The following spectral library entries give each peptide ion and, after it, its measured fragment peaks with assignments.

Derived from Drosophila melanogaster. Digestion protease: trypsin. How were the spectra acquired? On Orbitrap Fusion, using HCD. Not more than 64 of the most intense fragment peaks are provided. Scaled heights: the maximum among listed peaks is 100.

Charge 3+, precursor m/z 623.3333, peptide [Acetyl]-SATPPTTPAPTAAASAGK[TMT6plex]
mz=145.097 int=7
mz=155.081 int=4
mz=159.091 int=13
mz=169.097 int=3 (int(PA))
mz=171.113 int=5 (int(TP-CO))
mz=175.119 int=5
mz=181.097 int=13 (int(TP-H2O))
mz=183.076 int=28 (b2-H2O)
mz=199.107 int=7 (int(TP))
mz=201.087 int=6 (b2)
mz=212.102 int=6
mz=230.170 int=30 (cleaved tag)
mz=238.118 int=4
mz=248.180 int=3
mz=252.134 int=8 (int(ATP-H2O))
mz=256.129 int=12
mz=270.144 int=5 (int(ATP))
mz=274.139 int=6 (a3)
mz=282.144 int=5
mz=284.123 int=12 (b3-H2O)
mz=296.160 int=5 (int(TPP))
mz=302.134 int=7 (b3)
mz=341.181 int=5 (int(APTA))
mz=353.181 int=7
mz=373.197 int=8
mz=376.275 int=21 (y1)
mz=379.197 int=9
mz=397.207 int=11 (int(TPPT))
mz=408.715 int=16
mz=433.296 int=100 (y2)
mz=450.233 int=3
mz=503.264 int=3
mz=504.333 int=36 (y3)
mz=537.302 int=7
mz=548.323 int=7
mz=565.297 int=25 (int(PPTTPA))
mz=573.355 int=3 (y4-H2O)
mz=591.365 int=58 (y4)
mz=644.391 int=4 (y5-H2O)
mz=649.370 int=5
mz=662.402 int=24 (y5)
mz=675.313 int=17
mz=717.397 int=4
mz=733.439 int=13 (y6)
mz=736.403 int=5
mz=745.386 int=17
mz=746.350 int=28
mz=763.397 int=9
mz=783.936 int=5 (y15^2+)
mz=784.438 int=11
mz=804.476 int=6 (y7)
mz=806.440 int=4
mz=816.422 int=4
mz=823.435 int=11
mz=834.434 int=17
mz=877.476 int=4
mz=904.435 int=4
mz=905.470 int=9
mz=905.524 int=4 (y8)
mz=932.430 int=12
mz=1002.576 int=11 (y9)
mz=1046.532 int=4
mz=1170.665 int=6 (y11)
mz=1171.668 int=7 (y11 13C)
P(correct): 99%

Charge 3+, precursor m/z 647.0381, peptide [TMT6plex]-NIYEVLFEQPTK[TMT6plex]
mz=120.081 int=33 (imm(F))
mz=136.075 int=6 (imm(Y))
mz=159.091 int=4
mz=171.112 int=2
mz=175.119 int=4
mz=229.118 int=3 (int(EV))
mz=230.169 int=19 (cleaved tag)
mz=233.164 int=6 (int(LF-CO))
mz=240.097 int=7 (int(EQ-H2O))
mz=248.180 int=3
mz=249.123 int=10 (int(FE-CO))
mz=258.107 int=2 (int(EQ))
mz=261.159 int=3 (int(LF))
mz=277.117 int=11 (int(FE))
mz=287.691 int=11 (y3^2+)
mz=310.683 int=2
mz=312.177 int=10
mz=342.714 int=9 (y4-H2O^2+)
mz=344.212 int=9 (b1)
mz=375.204 int=5
mz=376.274 int=32 (y1)
mz=400.274 int=3
mz=405.176 int=2 (int(FEQ))
mz=424.738 int=3
mz=429.301 int=5 (a2)
mz=433.296 int=12
mz=443.280 int=2
mz=457.296 int=22 (b2)
mz=459.312 int=4 (y2-H2O)
mz=472.296 int=5
mz=477.322 int=30 (y2)
mz=487.306 int=7
mz=512.338 int=2
mz=513.358 int=5
mz=556.363 int=4 (y3-H2O)
mz=573.371 int=3
mz=574.374 int=100 (y3)
mz=584.395 int=9
mz=585.378 int=7
mz=619.376 int=3
mz=620.357 int=17 (b3)
mz=637.339 int=7
mz=684.423 int=5 (y4-H2O)
mz=685.405 int=18 (y4-NH3)
mz=697.478 int=2
mz=702.433 int=7 (y4)
mz=721.406 int=6 (a4)
mz=733.417 int=4
mz=748.394 int=2
mz=749.401 int=97 (b4)
mz=754.499 int=3
mz=796.438 int=4
mz=811.937 int=2
mz=813.465 int=5 (y5-H2O)
mz=820.474 int=9 (a5)
mz=831.477 int=7 (y5)
mz=848.469 int=87 (b5)
mz=933.558 int=3 (a6)
mz=934.467 int=2
mz=945.490 int=3
mz=961.553 int=46 (b6)
mz=978.541 int=4 (y6)
mz=1108.620 int=5 (b7)
mz=1237.663 int=4 (b8)
P(correct): 99%